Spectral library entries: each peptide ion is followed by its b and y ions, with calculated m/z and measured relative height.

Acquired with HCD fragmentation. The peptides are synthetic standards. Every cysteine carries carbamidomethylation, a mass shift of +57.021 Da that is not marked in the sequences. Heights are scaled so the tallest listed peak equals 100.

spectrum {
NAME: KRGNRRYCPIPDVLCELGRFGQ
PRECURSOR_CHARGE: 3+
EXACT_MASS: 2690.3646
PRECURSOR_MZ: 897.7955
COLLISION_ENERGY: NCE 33
        mz    int (%) Annotation
--------------------------------
   147.076         32         y1
   204.098          9         y2
   285.203          5         b2
   384.739          9       b6++
   456.268          9         b4
   564.289          9         y5
   651.354         14      b10++
   677.373         23         y6
   699.880          5      b11++
   757.394        100      b12++
   806.416          9         y7
   966.446         14         y8
  1008.007          9      b16++
  1040.509          9      y17++
  1079.530          9         y9
  1118.559          5      y18++
  1178.599         45        y10
  1204.092          5      y20++
  1390.678         14        y12
}

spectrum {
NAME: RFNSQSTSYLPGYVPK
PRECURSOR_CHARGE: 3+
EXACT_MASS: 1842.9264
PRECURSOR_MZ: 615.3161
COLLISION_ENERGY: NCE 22
        mz    int (%) Annotation
--------------------------------
   244.166         11         y2
   330.689         29       y6++
   360.675          3       b6++
   387.231          6       y7++
   411.199          1       b7++
   454.715          2       b8++
   536.246          8       b9++
   563.319          1         y5
   592.788         12      b10++
   633.310          8         b5
   660.372        100         y6
   720.342          5         b6
   751.357          3      b13++
   773.456         15         y7
   821.390          6         b7
   908.422         12         b8
   936.519         12         y8
  1023.551         10         y9
  1071.485         28         b9
  1124.599          1        y10
  1184.569         12        b10
}

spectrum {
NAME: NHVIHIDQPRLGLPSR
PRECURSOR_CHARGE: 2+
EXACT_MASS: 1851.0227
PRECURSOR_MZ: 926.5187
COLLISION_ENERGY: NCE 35
        mz    int (%) Annotation
--------------------------------
   175.119         27         y1
   252.109        100         b2
   351.178         92         b3
   359.204         17         y3
   464.262         31         b4
   512.307         12       y9++
   601.320         21         b5
   642.393          7         y6
   694.891         14      y12++
   714.405          8         b6
   751.434         11      y13++
   800.968         10      y14++
   829.432         43         b7
   869.497         10      y15++
   895.547         12         y8
   957.490          6         b8
  1023.606         55         y9
  1251.717          6        y11
  1388.776          8        y12
  1501.860          5        y13
}

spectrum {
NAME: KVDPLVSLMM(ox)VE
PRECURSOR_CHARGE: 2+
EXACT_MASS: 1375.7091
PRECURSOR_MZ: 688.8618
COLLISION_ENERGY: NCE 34
        mz    int (%) Annotation
--------------------------------
   148.060         69         y1
   228.171          8         b2
   247.129        100         y2
   326.705          2       b6++
   343.198         71         b3
   370.221          9       b7++
   394.164         57         y3
   426.763         22       b8++
   440.250          2         b4
   492.283         15       b9++
   525.205         23         y4
   553.334         24         b5
   565.801         23      b10++
   638.289          3         y5
   652.403         91         b6
   725.321          7         y6
   739.435         34         b7
   852.519         80         b8
   983.559         64         b9
  1034.526          2         y9
  1130.595         43        b10
  1229.663          2        b11
}

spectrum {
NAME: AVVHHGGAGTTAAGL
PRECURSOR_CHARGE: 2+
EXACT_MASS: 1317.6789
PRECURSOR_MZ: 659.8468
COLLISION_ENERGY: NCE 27
        mz    int (%) Annotation
--------------------------------
   132.102         11         y1
   171.113          9         b2
   189.123         26         y2
   260.160         24         y3
   270.181          2         b3
   331.198         10         y4
   393.704          2       b9++
   407.240          5         b4
   432.245          6         y5
   444.228         11      b10++
   494.752         48      b11++
   530.270        100      b12++
   544.299          9         b5
   565.789         99      b13++
   574.794          6      y13++
   594.299         66      b14++
   601.320          3         b6
   624.328          3      y14++
   658.342          4         b7
   729.379          7         b8
   775.394          3        y10
   786.401          4         b9
   887.448          9        b10
   912.453          4        y11
   988.496          8        b11
  1049.512          4        y12
  1059.533         22        b12
  1130.570         14        b13
  1148.581          3        y13
  1187.592          7        b14
}

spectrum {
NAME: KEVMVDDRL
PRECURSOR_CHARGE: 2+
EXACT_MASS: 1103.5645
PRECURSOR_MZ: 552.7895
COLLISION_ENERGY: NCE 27
        mz    int (%) Annotation
--------------------------------
   132.102          3         y1
   258.145         11         b2
   288.203         13         y2
   357.213         15         b3
   403.230         49         y3
   487.242          6       b8++
   488.254          9         b4
   518.257         24         y4
   587.322          9         b5
   617.325         29         y5
   702.349         30         b6
   748.366         62         y6
   817.376          6         b7
   847.434        100         y7
   976.477         92         y8
}

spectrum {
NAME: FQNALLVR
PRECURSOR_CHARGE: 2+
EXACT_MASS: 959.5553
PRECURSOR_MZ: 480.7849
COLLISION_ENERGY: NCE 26
        mz    int (%) Annotation
--------------------------------
   175.119         11         y1
   274.187          7         y2
   276.134         52         b2
   387.271         13         y3
   390.177          7         b3
   407.251         10       y7++
   461.214          5         b4
   500.355         19         y4
   571.393         18         y5
   574.298          2         b5
   685.436        100         y6
   813.494          6         y7
}

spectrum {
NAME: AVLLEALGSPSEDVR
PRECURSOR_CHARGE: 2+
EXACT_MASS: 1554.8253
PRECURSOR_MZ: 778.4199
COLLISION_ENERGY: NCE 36
        mz    int (%) Annotation
--------------------------------
   171.113         42         b2
   175.119         17         y1
   274.187        100         y2
   284.197         48         b3
   389.214          8         y3
   397.281          7         b4
   518.257          2         y4
   526.324          6         b5
   597.361          7         b6
   605.289          2         y5
   702.342         31         y6
   789.374         21         y7
   846.395         93         y8
   959.479         35         y9
  1030.516         39        y10
  1159.559         30        y11
  1272.643         11        y12
  1385.727          2        y13
}

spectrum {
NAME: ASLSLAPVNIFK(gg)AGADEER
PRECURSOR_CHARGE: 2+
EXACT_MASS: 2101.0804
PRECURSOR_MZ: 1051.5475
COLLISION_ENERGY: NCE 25
        mz    int (%) Annotation
--------------------------------
   175.119          3         y1
   272.160          3         b3
   304.162          4         y2
   359.193          7         b4
   433.204          3         y3
   472.277          8         b5
   543.314         17         b6
   548.231          3         y4
   619.268          2         y5
   676.290         15         y6
   739.435          4         b8
   747.327         17         y7
   780.394         59      y13++
   815.913         28      y14++
   853.478          2         b9
   872.455          5      y15++
   915.971         14      y16++
   966.562          8        b10
   972.513          3      y17++
   989.465         13         y8
  1113.630          2        b11
  1136.533         24         y9
  1249.617          6        y10
  1355.768          4        b12
  1363.660         15        y11
  1426.805          4        b13
  1462.729          3        y12
  1559.781        100        y13
  1630.818         20        y14
  1743.902          2        y15
}

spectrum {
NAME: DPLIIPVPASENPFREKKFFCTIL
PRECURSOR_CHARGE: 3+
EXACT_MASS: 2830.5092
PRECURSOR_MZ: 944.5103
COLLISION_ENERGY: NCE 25
        mz    int (%) Annotation
--------------------------------
   213.087          6         b2
   326.171         59         b3
   439.255         68         b4
   552.339         40         b5
  1042.535          9      y17++
  1092.070          2      y18++
  1140.596        100      y19++
  1197.138         36      y20++
  1253.680          8      y21++
}